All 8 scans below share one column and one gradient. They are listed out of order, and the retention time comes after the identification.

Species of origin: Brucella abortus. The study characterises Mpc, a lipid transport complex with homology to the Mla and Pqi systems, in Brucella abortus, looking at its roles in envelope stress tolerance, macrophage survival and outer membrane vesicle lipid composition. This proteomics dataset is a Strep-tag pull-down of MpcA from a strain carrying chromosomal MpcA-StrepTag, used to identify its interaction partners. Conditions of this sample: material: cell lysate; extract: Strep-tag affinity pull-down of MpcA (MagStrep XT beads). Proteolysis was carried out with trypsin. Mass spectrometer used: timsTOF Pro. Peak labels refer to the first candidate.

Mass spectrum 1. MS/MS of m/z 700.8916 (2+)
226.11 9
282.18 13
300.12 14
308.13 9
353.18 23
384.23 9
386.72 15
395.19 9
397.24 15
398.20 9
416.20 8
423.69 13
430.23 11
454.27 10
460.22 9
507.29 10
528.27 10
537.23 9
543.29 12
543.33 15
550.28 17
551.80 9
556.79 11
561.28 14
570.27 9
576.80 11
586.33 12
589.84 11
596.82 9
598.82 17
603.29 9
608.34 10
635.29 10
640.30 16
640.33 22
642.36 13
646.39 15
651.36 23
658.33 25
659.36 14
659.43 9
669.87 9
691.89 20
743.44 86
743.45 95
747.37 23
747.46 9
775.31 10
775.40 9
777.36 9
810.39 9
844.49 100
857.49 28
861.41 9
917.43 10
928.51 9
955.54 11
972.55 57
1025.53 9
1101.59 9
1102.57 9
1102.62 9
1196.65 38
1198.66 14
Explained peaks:
646.39 → y6+
743.44 → y7+ +P
844.49 → y8+ +T
972.55 → y9+ +Q
1101.59 → y10+ +E
651.36 → y12++ +SL
658.33 → b6+
955.54 → y9-NH3+
1196.65 → y11-H2O+
642.36 → y12-H2O++
282.18 → b3-H2O+
640.33 → b6-H2O+
691.89 → prec-H2O++
Proposed sequence: VSLEQTPTAVLSR
Confidence in the match: secure, 99%
Elution time: 33.6 minutes

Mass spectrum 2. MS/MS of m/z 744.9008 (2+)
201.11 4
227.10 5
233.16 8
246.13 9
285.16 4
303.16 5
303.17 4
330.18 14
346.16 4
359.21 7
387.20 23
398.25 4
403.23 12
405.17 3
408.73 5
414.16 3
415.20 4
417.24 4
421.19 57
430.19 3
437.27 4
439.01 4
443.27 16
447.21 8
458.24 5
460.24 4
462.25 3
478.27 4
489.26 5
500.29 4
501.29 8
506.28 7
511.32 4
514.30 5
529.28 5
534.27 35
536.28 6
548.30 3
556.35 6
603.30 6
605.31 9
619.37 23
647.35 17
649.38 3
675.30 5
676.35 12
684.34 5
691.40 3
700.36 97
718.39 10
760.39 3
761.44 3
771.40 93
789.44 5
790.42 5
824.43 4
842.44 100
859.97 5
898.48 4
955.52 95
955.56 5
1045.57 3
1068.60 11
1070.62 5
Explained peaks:
417.24 → y3+ +IER
603.30 → y5+ +EG
700.36 → y6+ +P
771.40 → y7+ +A
842.44 → y8+ +A
955.52 → y9+ +L
478.27 → y9++
1068.60 → y10+ +L
421.19 → b3+ +FLC[Carbamidomethyl]
534.27 → b4+ +L
647.35 → b5+ +L
718.39 → b6+ +A
789.44 → b7+ +A
824.43 → y8-H2O+
233.16 → a2+
506.28 → a4+
227.10 → PE internal
387.20 → LC[Carbamidomethyl]L internal
500.29 → LC[Carbamidomethyl]LL internal
Proposed sequence: FLC[Carbamidomethyl]LLAAPEGIER
Confidence in the match: secure, 99%
Elution time: 43.1 minutes

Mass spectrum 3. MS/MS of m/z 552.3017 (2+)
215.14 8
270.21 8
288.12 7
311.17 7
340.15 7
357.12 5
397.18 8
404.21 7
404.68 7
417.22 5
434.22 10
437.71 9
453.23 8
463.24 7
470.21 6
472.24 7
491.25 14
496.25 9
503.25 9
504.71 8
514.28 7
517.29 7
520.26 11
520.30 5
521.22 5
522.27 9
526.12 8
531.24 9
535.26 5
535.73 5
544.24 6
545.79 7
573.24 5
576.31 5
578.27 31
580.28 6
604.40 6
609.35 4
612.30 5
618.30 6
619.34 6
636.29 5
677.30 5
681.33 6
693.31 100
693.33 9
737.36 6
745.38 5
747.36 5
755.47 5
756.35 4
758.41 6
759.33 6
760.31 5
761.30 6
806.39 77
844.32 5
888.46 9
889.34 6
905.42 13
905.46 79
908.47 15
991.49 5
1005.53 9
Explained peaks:
434.22 → y4+
491.25 → y5+ +G
578.27 → y6+ +S
693.31 → y7+ +D
806.39 → y8+ +I
905.46 → y9+ +V
453.23 → y9++
270.21 → a3+
Proposed sequence: VVVIDSGSAEK
Confidence in the match: secure, 99%
Elution time: 17.9 minutes

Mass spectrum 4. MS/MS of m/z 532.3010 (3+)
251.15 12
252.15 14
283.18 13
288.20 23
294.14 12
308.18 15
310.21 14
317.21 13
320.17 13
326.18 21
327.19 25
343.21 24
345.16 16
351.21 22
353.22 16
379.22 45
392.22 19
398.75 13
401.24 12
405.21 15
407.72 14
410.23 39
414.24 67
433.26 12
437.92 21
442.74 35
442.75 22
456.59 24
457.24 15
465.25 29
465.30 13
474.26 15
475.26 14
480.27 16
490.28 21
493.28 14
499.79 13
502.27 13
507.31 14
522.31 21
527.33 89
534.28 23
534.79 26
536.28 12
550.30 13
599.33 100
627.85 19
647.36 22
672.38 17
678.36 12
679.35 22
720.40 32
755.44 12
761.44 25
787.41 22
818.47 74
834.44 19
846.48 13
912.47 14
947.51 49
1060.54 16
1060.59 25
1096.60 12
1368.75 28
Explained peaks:
343.21 → y3+ +PAR
414.24 → y4+ +A
527.33 → y5+ +L
761.44 → y7+ +PH
818.47 → y8+ +G
947.51 → y9+ +E
474.26 → y9++
1060.59 → y10+ +L
599.33 → y11++ +H
834.44 → b9+
534.79 → b11++ +PH
326.18 → y3-NH3+
647.36 → y6-NH3+
465.25 → y9-H2O++
457.24 → b10-H2O++
353.22 → LAPA internal
Proposed sequence: GVAGLHLEGPHLAPAR
Confidence in the match: secure, 99%
Elution time: 29.9 minutes

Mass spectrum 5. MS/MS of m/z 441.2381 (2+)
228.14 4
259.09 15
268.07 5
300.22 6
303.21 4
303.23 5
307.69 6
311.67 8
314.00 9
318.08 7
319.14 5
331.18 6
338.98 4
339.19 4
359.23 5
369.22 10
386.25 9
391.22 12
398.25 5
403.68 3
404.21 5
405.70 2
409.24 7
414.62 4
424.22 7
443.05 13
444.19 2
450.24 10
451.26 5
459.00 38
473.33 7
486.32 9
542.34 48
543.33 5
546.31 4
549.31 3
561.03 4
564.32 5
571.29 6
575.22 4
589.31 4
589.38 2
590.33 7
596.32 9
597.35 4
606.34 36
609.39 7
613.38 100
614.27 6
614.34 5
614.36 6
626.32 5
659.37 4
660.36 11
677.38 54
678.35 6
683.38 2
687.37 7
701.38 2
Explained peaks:
303.21 → y2+ +KR
549.31 → y4+ +VM[Oxidation]
606.34 → y5+ +G
677.38 → y6+ +A
339.19 → y6++
386.25 → y3-CH4SO+
542.34 → y5-CH4SO+
589.31 → y5-NH3+
613.38 → y6-CH4SO+
660.36 → y6-NH3+
404.21 → y7-NH3++
409.24 → prec-CH4SO++
228.14 → AGV internal
Proposed sequence: GFAGVM[Oxidation]KR
Confidence in the match: secure, 99%
Elution time: 10.8 minutes

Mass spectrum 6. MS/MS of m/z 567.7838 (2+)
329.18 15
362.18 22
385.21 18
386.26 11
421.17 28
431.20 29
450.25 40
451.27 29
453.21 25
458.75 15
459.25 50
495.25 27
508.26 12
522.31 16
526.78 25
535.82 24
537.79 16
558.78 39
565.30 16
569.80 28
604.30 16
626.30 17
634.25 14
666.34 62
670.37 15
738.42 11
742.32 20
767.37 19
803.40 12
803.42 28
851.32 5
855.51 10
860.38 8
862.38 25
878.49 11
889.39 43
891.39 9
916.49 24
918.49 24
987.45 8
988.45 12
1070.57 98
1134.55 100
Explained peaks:
565.30 → y5+
666.34 → y6+ +T
803.40 → y7+ +H
916.49 → y8+ +L
458.75 → y8++
742.32 → b7+
889.39 → b8+ +F
988.45 → b9+ +V
558.78 → prec-H2O++
421.17 → TDGF internal
Proposed sequence: AM[Oxidation]LHTDGFVK
Confidence in the match: secure, 99%
Elution time: 18.7 minutes

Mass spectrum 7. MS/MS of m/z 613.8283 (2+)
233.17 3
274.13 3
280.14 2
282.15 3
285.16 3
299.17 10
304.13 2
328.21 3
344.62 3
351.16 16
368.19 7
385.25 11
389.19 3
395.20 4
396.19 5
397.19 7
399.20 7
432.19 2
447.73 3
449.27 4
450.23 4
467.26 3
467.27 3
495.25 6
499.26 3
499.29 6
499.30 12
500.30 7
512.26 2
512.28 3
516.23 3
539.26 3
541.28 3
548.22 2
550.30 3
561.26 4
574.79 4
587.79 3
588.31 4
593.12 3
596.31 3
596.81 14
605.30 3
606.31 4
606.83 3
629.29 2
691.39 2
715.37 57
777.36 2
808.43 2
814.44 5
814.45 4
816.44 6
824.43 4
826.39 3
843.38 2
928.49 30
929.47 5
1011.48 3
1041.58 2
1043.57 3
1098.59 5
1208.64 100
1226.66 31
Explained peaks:
385.25 → y3+ +PLR
499.30 → y4+ +N
715.37 → y6+ +TD
814.44 → y7+ +V
928.49 → y8+ +N
1041.58 → y9+ +I
1098.59 → y10+ +G
299.17 → b3+ +QGI
512.28 → b5+ +NV
541.28 → y10-NH3++
282.15 → b3-NH3+
395.20 → b4-H2O+
396.19 → b4-NH3+
495.25 → b5-NH3+
596.31 → b6-NH3+
1226.66 → prec+
Proposed sequence: QGINVTDNPLR
Confidence in the match: secure, 99%
Elution time: 28.7 minutes

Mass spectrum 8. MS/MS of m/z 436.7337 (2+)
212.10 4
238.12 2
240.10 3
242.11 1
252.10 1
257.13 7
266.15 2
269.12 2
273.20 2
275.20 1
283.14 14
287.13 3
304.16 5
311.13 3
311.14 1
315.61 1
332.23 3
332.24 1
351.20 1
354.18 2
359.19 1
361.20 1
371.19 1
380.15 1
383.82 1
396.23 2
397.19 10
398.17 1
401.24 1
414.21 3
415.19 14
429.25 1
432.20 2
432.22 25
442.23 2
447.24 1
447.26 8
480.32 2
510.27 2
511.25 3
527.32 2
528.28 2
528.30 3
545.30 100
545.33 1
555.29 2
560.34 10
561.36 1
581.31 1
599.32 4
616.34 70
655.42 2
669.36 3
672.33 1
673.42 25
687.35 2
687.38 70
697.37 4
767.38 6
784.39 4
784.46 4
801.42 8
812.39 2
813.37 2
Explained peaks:
304.16 → y2+ +ER
432.22 → y3+ +Q
545.30 → y4+ +L
616.34 → y5+ +A
687.38 → y6+ +A
801.42 → y7+ +N
257.13 → b3+ +ANA
287.13 → y2-NH3+
414.21 → y3-H2O+
415.19 → y3-NH3+
528.28 → y4-NH3+
599.32 → y5-NH3+
784.39 → y7-NH3+
240.10 → b3-NH3+
311.13 → b4-NH3+
371.19 → LQE internal
442.23 → ALQE internal
Proposed sequence: ANAALQER
Confidence in the match: secure, 99%
Probable second peptide in the scan: AQLIDGKK [z=2] - y3+ 332.23, y4+ 447.26, y5+ 560.34, y6+ 673.42
Elution time: 8.7 minutes